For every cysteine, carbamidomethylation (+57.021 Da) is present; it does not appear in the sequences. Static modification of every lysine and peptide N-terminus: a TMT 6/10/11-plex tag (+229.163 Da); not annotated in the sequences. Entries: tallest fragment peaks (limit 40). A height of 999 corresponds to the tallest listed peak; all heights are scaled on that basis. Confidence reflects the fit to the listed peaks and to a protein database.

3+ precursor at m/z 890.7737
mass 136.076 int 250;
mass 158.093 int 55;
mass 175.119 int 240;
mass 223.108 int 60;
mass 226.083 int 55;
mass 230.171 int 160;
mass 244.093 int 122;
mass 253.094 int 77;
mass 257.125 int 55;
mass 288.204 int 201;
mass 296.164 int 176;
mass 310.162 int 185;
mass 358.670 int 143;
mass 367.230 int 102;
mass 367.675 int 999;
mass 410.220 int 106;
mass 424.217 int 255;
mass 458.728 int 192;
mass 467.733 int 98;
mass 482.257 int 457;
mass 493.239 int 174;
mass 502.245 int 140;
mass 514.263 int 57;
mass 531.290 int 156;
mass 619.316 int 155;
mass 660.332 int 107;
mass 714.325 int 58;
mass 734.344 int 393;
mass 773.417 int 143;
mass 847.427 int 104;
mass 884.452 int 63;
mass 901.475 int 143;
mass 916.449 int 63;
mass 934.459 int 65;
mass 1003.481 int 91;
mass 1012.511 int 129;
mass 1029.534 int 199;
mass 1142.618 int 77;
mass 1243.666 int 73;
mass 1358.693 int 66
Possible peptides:
#1 HN(+0.98)HDLSSYQDTIQQLENELR (99%)
Modified residues: deamidation on N2
Elemental formula: C110[13C]4H177N32[15N]O41
Share of listed intensity explained: 91%
Bonds covered: 16 of 19
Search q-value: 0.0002
Organism: Mus musculus
Observed mass: 2669.299 Da
Residues whose order the peaks leave open: S7-Q9, N17-E18
Explained peaks: 136.076 is imm. Y, 158.093 is y1-NH3, 175.119 is y1, 230.171 is tag ion, 244.093 is int. QD, 253.094 is int. N(+0.98)H, 257.125 is int. QQ, 288.204 is y2, 310.162 is b3++, 358.670 is b4-H2O++, 367.230 is b1, 367.675 is b4++, 424.217 is b5++, 458.728 is b6-H2O++, 467.733 is b6++, 482.257 is b2, 502.245 is b7-H2O++, 514.263 is y4-NH3, 531.290 is y4, 619.316 is b3, 660.332 is y5, 714.325 is b10++, 734.344 is b4, 773.417 is y6, 847.427 is b5, 884.452 is y7-NH3, 901.475 is y7, 916.449 is b6-H2O, 934.459 is b6, 1003.481 is b7-H2O, 1012.511 is y8-NH3, 1029.534 is y8, 1142.618 is y9, 1243.666 is y10, 1358.693 is y11

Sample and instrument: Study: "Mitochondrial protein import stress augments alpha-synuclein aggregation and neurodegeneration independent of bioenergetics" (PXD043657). The sample was sourced from Mus musculus. Experimental condition: material: spinal cord, Triton X-100 insoluble fraction; extract: 0.5% Triton X-100 insoluble fraction. Digestion: trypsin. Instrument used: Orbitrap Fusion Lumos.